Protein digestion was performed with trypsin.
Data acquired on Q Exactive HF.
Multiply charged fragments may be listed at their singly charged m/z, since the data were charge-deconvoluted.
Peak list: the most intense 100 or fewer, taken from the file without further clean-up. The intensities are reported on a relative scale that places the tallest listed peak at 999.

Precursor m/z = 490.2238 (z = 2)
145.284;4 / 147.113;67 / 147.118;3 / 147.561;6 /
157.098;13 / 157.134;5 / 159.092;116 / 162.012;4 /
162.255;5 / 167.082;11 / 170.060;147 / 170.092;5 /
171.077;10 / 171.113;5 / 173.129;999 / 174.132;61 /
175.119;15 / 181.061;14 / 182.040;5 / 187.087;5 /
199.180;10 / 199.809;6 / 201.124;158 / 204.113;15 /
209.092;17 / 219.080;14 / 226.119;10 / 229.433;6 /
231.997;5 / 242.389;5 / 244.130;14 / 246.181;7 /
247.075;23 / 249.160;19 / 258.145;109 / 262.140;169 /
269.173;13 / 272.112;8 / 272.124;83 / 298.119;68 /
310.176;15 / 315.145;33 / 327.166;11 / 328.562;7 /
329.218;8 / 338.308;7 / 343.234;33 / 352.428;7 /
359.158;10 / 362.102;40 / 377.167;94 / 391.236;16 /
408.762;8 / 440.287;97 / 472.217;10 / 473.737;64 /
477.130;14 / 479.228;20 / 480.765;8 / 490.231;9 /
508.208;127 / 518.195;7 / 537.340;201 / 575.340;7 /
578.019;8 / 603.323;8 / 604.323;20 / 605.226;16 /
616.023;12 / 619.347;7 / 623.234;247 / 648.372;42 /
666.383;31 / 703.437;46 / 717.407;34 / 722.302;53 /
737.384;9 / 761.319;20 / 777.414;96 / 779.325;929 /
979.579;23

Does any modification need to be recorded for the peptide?
Negative.

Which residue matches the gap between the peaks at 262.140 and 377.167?
A residue mass of 115.027, that of aspartate (D), matches the observed gap of 115.027.

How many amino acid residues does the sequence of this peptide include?
The peptide has 9 residues.

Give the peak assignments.
mz,ion
147.113,y1 +K
262.140,y2 +D
377.167,y3 +D
508.208,y4 +M
623.234,y5 +D
722.302,y6 +V
779.325,y7 +G
201.124,b2 +SL
258.145,b3 +G
244.130,y2-H2O
359.158,y3-H2O
605.226,y5-H2O
761.319,y7-H2O
173.129,a2
157.098,internal GV
171.113,internal LG
219.080,internal DM-CO
247.075,internal DM
272.124,internal GVD
362.102,internal DMD
477.130,internal DMDD
174.132,a2 M+1

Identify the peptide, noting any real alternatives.
1. SLGVDMDDK: high, 99%

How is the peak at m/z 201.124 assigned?
At m/z 201.124: b2, corresponding to the first 2 residues (SL), charge 1+.

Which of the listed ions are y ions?
y1, y2, y3, y4, y5, y6 and y7.